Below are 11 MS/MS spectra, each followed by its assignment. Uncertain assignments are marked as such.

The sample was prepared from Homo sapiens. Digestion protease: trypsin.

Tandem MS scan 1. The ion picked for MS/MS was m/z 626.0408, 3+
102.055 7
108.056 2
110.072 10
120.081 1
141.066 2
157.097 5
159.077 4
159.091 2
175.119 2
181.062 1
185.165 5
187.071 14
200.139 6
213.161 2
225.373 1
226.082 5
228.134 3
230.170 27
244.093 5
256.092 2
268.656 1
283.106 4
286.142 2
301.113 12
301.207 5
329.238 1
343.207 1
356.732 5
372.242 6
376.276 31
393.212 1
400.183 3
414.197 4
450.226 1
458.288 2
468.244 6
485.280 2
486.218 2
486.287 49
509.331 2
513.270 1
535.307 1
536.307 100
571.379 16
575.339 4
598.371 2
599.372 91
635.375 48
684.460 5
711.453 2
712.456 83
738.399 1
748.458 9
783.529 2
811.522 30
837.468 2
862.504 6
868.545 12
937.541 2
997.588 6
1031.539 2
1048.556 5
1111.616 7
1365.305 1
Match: [+229.1629]-AANILVGERLAC[+57.0215]K[+229.1629] via the M+3 peak
Estimated probability: 90%
Modifications: a TMT 6/10/11-plex tag on the N-terminus, carbamidomethylation on C12 and a TMT 6/10/11-plex tag on K13; Share of listed intensity explained: 75%; Measured neutral mass: 1875.101 Da (M+3 peak)
Peak labels: 102.055 immonium E, 157.097 int VG, 159.077 int GE-CO, 185.165 int LV-CO, 187.071 int GE, 200.139 int NI-CO, 213.161 int LV, 228.134 int NI, 230.170 intact tag, 268.656 y2^2+, 286.142 int VGE, 301.207 b1, 372.242 b2, 376.276 y1, 458.288 a3, 486.287 b3, 536.307 y2, 571.379 a4, 599.372 b4, 684.460 a5, 712.456 b5, 783.529 a6, 811.522 b6, 868.545 b7, 997.588 b8

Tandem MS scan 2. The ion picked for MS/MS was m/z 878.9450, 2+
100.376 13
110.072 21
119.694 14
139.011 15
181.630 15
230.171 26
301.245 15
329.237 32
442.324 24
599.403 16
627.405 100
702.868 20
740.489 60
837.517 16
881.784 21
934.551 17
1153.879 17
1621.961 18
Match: [+229.1629]-VLGQLHGGPSSC[+57.0215]SATG
Estimated probability: 90%
Modifications: a TMT 6/10/11-plex tag on the N-terminus and carbamidomethylation on C12; Share of listed intensity explained: 65%; Measured neutral mass: 1755.875 Da; Termini: one end was not made by the enzyme
Peak labels: 110.072 immonium H, 230.171 intact tag, 301.245 a1, 329.237 b1, 442.324 b2, 627.405 b4, 702.868 b12-H2O^2+, 740.489 b5

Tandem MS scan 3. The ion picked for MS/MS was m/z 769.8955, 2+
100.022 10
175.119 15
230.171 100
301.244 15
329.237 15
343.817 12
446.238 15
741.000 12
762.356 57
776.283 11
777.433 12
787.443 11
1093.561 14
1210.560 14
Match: [+229.1629]-VYGIDAMNPSSR
Estimated probability: 90%
Modifications: a TMT 6/10/11-plex tag on the N-terminus; Share of listed intensity explained: 82%; Measured neutral mass: 1537.776 Da; Termini: one end was not made by the enzyme
Peak labels: 175.119 y1, 230.171 intact tag, 301.244 a1, 329.237 b1, 446.238 y4, 762.356 y7, 777.433 b5, 1093.561 b8, 1210.560 y11

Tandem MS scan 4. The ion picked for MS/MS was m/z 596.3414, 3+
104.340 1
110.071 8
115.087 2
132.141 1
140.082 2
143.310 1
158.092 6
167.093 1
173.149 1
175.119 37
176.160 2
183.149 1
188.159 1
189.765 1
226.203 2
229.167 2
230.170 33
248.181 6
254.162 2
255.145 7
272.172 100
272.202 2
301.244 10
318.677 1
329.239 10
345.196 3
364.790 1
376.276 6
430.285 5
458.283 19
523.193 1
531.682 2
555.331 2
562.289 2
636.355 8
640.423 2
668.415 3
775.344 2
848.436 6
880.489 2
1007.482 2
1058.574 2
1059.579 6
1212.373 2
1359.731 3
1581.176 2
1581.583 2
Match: [+229.1629]-VEPLPDYK[+229.1629]DPR
Estimated probability: 99%
Modifications: a TMT 6/10/11-plex tag on the N-terminus and a TMT 6/10/11-plex tag on K8; Share of listed intensity explained: 78%; Measured neutral mass: 1786.002 Da; Termini: one end was not made by the enzyme
Peak labels: 158.092 y1-NH3, 175.119 y1, 230.170 intact tag, 254.162 y2-H2O, 255.145 y2-NH3, 272.172 y2, 301.244 a1, 329.239 b1, 430.285 a2, 458.283 b2, 555.331 b3, 636.355 int DYK[+229.1629], 640.423 a4, 668.415 b4, 848.436 int PDYK[+229.1629]D, 880.489 b6

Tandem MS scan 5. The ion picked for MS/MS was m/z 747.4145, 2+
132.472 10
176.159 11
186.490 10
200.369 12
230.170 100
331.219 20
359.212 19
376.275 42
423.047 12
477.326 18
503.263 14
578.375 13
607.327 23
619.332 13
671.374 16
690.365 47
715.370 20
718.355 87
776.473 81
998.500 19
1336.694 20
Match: [+229.1629]-EGSSQPTTTK[+229.1629]
Estimated probability: 99%
Modifications: a TMT 6/10/11-plex tag on the N-terminus and a TMT 6/10/11-plex tag on K10; Share of listed intensity explained: 73%; Measured neutral mass: 1492.814 Da; Termini: one end was not made by the enzyme
Peak labels: 230.170 intact tag, 331.219 a1, 359.212 b1, 376.275 y1, 477.326 y2, 503.263 b3, 578.375 y3, 690.365 a5, 718.355 b5, 776.473 y5

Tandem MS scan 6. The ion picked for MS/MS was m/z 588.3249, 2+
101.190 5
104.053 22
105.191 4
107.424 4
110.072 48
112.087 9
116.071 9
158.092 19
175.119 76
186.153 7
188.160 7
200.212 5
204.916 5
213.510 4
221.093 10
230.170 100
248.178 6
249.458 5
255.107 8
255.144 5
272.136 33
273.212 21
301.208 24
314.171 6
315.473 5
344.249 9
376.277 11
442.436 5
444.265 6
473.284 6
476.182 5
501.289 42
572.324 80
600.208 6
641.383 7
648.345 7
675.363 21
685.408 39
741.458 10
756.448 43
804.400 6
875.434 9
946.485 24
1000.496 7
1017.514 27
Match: [+229.1629]-AAEAIAMNR
Estimated probability: 99%
Modifications: a TMT 6/10/11-plex tag on the N-terminus; Share of listed intensity explained: 69%; Measured neutral mass: 1174.635 Da; Termini: one end was not made by the enzyme
Peak labels: 104.053 immonium M, 112.087 immonium R-NH3, 158.092 y1-NH3, 175.119 y1, 230.170 intact tag, 272.136 y2-NH3, 273.212 a1, 301.208 b1, 314.171 int EAI, 344.249 a2, 501.289 b3, 572.324 b4, 675.363 y6, 685.408 b5, 756.448 b6, 804.400 y7, 875.434 y8

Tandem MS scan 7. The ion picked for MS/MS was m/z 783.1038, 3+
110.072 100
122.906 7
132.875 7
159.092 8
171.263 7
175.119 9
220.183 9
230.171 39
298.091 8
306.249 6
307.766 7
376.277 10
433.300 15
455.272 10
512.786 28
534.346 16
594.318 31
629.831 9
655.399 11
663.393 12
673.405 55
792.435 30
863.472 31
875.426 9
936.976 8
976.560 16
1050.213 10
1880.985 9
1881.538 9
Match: [+229.1629]-VSGLSHVDYALIAEETGK[+229.1629]
Estimated probability: 99%
Modifications: a TMT 6/10/11-plex tag on the N-terminus and a TMT 6/10/11-plex tag on K18; Share of listed intensity explained: 79%; Measured neutral mass: 2346.290 Da; Termini: one end was not made by the enzyme
Peak labels: 110.072 immonium H, 230.171 intact tag, 376.277 y1, 433.300 y2, 455.272 b7^2+, 512.786 b8^2+, 534.346 y3, 594.318 b9^2+, 629.831 b10^2+, 655.399 b5-H2O, 663.393 y4, 673.405 b5, 792.435 y5, 863.472 y6, 976.560 y7

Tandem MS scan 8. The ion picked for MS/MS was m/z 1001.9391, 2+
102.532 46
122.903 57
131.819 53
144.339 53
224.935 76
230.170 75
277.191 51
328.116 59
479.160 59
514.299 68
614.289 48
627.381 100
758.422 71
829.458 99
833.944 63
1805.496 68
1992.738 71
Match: [+229.1629]-HFIMAPNPDDM[+15.9949]EEDP
Estimated probability: 75%
Measured neutral mass: 2001.864 Da
Peak labels: 230.170 intact tag, 328.116 int PDD, 514.299 b2, 627.381 b3, 758.422 b4, 829.458 b5

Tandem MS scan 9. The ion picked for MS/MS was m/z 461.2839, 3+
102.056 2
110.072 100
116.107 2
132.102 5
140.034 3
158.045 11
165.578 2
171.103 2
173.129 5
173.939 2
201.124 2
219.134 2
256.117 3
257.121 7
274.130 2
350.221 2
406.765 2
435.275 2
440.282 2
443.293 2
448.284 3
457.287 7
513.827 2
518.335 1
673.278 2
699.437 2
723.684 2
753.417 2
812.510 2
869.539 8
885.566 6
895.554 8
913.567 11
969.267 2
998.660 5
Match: [+229.1629]-RAIELTLHSL
Estimated probability: 99%
Modifications: a TMT 6/10/11-plex tag on the N-terminus; Share of listed intensity explained: 69%; Measured neutral mass: 1380.830 Da; Termini: one end was not made by the enzyme
Peak labels: 102.056 immonium E, 110.072 immonium H, 132.102 y1, 201.124 y2-H2O, 219.134 y2, 350.221 b4^2+, 406.765 b5^2+, 440.282 b2-NH3, 448.284 b6-H2O^2+, 457.287 b6^2+, 513.827 b7^2+, 699.437 b4, 812.510 b5, 895.554 b6-H2O, 913.567 b6

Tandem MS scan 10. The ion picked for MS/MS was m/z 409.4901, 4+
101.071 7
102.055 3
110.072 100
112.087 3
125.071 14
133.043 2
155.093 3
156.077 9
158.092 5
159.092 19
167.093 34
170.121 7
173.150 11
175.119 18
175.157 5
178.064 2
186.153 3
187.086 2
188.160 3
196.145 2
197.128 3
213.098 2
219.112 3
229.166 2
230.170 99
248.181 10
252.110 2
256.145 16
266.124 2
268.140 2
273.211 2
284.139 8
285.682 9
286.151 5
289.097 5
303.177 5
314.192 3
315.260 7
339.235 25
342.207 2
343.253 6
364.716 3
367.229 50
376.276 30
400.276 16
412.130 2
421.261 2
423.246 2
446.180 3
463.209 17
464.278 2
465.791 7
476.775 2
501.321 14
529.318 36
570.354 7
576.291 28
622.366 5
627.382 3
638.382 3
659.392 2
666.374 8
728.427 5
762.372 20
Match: [+229.1629]-IGEHQLTGH[+57.0215]K[+229.1629]
Estimated probability: 90%
Modifications: a TMT 6/10/11-plex tag on the N-terminus, carbamidomethylation on H9 and a TMT 6/10/11-plex tag on K10; Share of listed intensity explained: 49%; Measured neutral mass: 1633.931 Da
Peak labels: 101.071 immonium Q, 102.055 immonium E, 110.072 immonium H, 230.170 intact tag, 285.682 y2^2+, 314.192 y3^2+, 315.260 a1, 343.253 b1, 364.716 y4^2+, 376.276 y1, 400.276 b2, 421.261 y5^2+, 476.775 y6-NH3^2+, 501.321 a3, 529.318 b3, 570.354 y2, 627.382 y3, 638.382 a4, 666.374 b4, 728.427 y4

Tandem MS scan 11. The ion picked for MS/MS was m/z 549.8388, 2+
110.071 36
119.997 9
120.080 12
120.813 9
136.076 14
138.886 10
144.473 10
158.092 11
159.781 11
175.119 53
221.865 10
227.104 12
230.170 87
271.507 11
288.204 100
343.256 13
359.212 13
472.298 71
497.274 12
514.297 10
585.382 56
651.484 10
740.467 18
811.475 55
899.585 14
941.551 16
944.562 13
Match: [+229.1629]-ELLPEIR
Estimated probability: 98%
Modifications: a TMT 6/10/11-plex tag on the N-terminus; Share of listed intensity explained: 71%; Measured neutral mass: 1097.663 Da
Peak labels: 158.092 y1-NH3, 175.119 y1, 227.104 int PE, 230.170 intact tag, 288.204 y2, 359.212 b1, 472.298 b2, 497.274 y4-NH3, 514.297 y4, 585.382 b3, 740.467 y6, 811.475 b5